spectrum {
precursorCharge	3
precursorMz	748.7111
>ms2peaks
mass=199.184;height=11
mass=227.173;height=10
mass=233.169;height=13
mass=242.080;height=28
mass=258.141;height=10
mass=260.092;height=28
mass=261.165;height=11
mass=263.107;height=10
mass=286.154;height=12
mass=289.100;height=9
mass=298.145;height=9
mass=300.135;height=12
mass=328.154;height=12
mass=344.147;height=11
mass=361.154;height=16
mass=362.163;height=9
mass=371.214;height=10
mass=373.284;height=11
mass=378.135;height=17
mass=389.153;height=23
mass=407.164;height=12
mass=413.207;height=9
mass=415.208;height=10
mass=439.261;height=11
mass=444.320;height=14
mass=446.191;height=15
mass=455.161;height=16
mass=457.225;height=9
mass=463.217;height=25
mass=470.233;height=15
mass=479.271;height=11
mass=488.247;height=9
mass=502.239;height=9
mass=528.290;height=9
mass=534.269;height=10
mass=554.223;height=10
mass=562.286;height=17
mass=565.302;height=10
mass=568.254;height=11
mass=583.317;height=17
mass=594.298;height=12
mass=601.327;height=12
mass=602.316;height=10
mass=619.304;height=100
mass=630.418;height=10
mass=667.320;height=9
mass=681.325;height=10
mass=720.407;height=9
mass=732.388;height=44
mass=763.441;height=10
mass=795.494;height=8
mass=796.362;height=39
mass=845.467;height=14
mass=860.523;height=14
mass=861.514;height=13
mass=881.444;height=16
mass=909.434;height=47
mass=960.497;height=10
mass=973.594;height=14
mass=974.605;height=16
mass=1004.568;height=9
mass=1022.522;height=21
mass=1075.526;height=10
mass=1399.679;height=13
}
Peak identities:
  463.217 y3
  562.286 y4
  619.304 y5
  732.388 y6
  845.467 y7
  960.497 y8
  1075.526 y9
  479.271 b4
  594.298 b5
  681.325 b6
  796.362 b7
  909.434 b8
  1022.522 b9
  1399.679 b12
  286.154 y2-NH3
  446.191 y3-NH3
  881.444 a8
  199.184 int LL-CO
  227.173 int LL
  233.169 int LF-CO
  261.165 int LF
  263.107 int FD
  289.100 int C(+57.02)Q
  344.147 int DDL
  378.135 int FDD
  455.161 int HDSD
Possible sequences:
- LEVHDSDLLFDDLLGVC(+57.02)QR, probability 0.99
Mods: carbamidomethylation on C17; Elemental formula: C97H154N26O33S; Protein match: Perforin 1 (perf1, B2RFS5); Residues: 84-102; Organism: Sparus aurata; Observed mass: 2243.111 Da; Residues whose order the peaks leave open: L1-H4, C17-R19

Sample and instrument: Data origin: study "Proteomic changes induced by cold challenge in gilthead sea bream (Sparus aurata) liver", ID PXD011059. The biological material was derived from Sparus aurata. Recorded for this sample: material: liver (pool of three fish); time: t2 (end of 4-week cold maintenance at 11 °C); medium: experimental feed formulation; setting: recirculating aquaculture system tanks; extract: urea/thiourea/CHAPS protein extract, filter-aided tryptic digest. Peptides were produced with trypsin as the protease. These spectra were measured on Q-Tof Ultima.